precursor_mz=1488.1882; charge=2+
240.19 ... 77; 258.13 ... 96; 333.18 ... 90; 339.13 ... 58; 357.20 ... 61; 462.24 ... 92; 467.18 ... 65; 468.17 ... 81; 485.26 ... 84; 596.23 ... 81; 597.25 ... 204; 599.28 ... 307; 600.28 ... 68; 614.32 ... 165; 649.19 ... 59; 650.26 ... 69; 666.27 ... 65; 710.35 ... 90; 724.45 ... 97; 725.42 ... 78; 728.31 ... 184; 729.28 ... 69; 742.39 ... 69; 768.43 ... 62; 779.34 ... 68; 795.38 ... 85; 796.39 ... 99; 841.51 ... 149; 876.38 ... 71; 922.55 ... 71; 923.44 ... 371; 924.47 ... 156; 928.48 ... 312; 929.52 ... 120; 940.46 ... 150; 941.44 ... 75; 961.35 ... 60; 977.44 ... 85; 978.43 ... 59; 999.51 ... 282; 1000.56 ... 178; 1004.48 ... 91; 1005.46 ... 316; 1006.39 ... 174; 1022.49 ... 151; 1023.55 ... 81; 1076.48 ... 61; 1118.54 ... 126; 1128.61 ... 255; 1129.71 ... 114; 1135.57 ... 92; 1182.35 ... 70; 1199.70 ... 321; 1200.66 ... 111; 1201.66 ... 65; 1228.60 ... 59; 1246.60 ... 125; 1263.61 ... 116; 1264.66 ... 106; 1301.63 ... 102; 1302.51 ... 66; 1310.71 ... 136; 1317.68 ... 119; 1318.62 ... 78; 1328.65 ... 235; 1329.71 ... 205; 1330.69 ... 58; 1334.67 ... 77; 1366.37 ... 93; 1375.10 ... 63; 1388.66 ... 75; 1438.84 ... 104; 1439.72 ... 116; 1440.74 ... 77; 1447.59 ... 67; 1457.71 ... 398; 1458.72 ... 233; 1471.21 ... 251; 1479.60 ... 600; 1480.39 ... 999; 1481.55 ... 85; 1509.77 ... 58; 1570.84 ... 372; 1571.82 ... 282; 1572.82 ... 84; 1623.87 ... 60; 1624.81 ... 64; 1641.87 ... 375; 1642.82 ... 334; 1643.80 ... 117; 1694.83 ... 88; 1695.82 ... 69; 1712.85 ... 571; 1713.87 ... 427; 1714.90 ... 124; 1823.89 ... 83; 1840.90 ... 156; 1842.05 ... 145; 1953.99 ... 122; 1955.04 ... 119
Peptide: QVEQEKC(triox)ELQAALEEAEASLEHEEGK, probability 0.45; alternatively QVEQEKC(triox)EIQAALEEAEASLEHEEGK, probability 0.45
I/L variants: identical fragment masses.
Fragment matches for the first candidate:
333.18,y3
462.24,y4
599.28,y5
728.31,y6
841.51,y7
928.48,y8
999.51,y9
1128.61,y10
1199.70,y11
1328.65,y12
1457.71,y13
1570.84,y14
1641.87,y15
1712.85,y16
1840.90,y17
1953.99,y18
977.44,y18^2
357.20,b3
485.26,b4
614.32,b5
742.39,b6
1022.49,b8
1135.57,b9
1263.61,b10
1334.67,b11
710.35,y6-H2O
1439.72,y13-H2O
1623.87,y15-H2O
1694.83,y16-H2O
1823.89,y17-NH3
339.13,b3-H2O
467.18,b4-H2O
468.17,b4-NH3
596.23,b5-H2O
597.25,b5-NH3
724.45,b6-H2O
876.38,b7-NH3
1004.48,b8-H2O
1005.46,b8-NH3
1118.54,b9-NH3
1246.60,b10-NH3
1317.68,b11-NH3
1388.66,b12-NH3
1479.60,p-H2O^2
600.28,y5+i
729.28,y6+i
929.52,y8+i
1000.56,y9+i
1006.39,b8-NH3+i
1023.55,b8+i
1129.71,y10+i
1200.66,y11+i
1264.66,b10+i
1318.62,b11-NH3+i
1329.71,y12+i
1458.72,y13+i
1571.82,y14+i
1642.82,y15+i
1713.87,y16+i
1842.05,y17+i
1955.04,y18+i

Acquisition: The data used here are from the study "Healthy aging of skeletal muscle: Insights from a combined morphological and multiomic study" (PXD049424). The sample originates from Homo sapiens. Sample conditions: material: skeletal muscle biopsy; clinical group: healthy (no neuromuscular disorder); extract: whole tissue protein lysate, tryptic digest. The sample was digested using trypsin. The mass spectrometer used was Orbitrap Fusion Lumos, with HCD as the fragmentation method. Fragment tolerance: 0.5 m/z.